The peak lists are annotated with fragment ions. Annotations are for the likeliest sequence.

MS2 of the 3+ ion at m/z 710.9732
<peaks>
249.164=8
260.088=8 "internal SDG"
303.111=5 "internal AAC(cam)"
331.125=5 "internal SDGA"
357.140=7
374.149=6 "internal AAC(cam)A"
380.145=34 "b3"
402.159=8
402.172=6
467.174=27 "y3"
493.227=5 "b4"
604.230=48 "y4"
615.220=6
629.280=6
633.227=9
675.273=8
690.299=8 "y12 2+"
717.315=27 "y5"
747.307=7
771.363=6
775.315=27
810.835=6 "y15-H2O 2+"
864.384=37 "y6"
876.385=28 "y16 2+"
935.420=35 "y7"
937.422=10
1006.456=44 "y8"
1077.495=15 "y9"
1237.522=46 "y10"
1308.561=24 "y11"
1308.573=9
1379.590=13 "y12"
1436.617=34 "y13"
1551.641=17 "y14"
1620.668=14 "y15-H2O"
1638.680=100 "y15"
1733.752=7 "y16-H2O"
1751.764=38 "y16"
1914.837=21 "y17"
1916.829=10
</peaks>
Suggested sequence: SEYISDGAAC(cam)AAAFLHC(cam)C(cam)K, confident, 99%
Error: +0.4 ppm | Explained intensity: 84% | Backbone bonds with an ion: 15 of 18

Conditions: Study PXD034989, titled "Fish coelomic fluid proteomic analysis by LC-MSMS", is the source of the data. The protease here was trypsin. The mass spectrometer was timsTOF Pro.